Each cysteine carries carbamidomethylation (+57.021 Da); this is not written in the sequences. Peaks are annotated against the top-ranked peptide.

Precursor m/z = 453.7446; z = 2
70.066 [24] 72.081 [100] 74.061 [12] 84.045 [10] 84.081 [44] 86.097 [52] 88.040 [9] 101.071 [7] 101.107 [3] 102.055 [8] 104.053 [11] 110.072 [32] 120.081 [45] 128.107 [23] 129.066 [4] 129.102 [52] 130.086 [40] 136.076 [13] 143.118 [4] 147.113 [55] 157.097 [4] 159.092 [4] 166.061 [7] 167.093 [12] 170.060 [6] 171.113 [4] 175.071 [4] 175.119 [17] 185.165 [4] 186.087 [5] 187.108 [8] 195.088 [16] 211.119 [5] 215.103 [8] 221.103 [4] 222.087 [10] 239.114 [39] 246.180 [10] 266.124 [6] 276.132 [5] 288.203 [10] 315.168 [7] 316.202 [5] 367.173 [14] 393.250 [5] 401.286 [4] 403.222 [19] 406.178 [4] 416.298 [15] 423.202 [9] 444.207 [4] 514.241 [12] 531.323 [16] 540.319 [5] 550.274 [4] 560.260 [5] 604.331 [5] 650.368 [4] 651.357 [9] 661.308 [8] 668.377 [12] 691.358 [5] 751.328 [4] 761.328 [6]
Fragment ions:
- 147.11: y1
- 246.18: y2
- 393.25: y3
- 540.32: y4
- 668.38: y5
- 403.22: y6++
- 239.11: b2
- 367.17: b3
- 514.24: b4
- 661.31: b5
- 129.10: y1-H2O
- 130.09: y1-NH3
- 221.10: b2-H2O
- 74.06: a1
- 211.12: a2
- 266.12: internal HQ
- 276.13: internal QF
- 423.20: internal QFF
- 560.26: internal HQFF
- 72.08: imm(V)
- 84.05: imm(Q-NH3)
- 84.08: imm(K-NH3)
- 101.07: imm(Q)
- 101.11: imm(K)
- 110.07: imm(H)
- 120.08: imm(F)
Interpretation: THQFFVK (prob. 99%)
Formula: C44H63N11O10
Theoretical neutral mass: 905.4759 Da
Precursor error: -1.4 ppm
Explained intensity: 61%
Bond coverage: 6 of 6
Species: Mus musculus

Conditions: Derived from Mus musculus. Conditions of this sample: material: whole brain lysate immunoprecipitate; treatment: anti-Gαo IP, GTPγS; dose: 100 µM nucleotide; extract: gel plug in-gel tryptic digest. The digesting enzyme was trypsin. The mass spectrometer was Q Exactive Plus.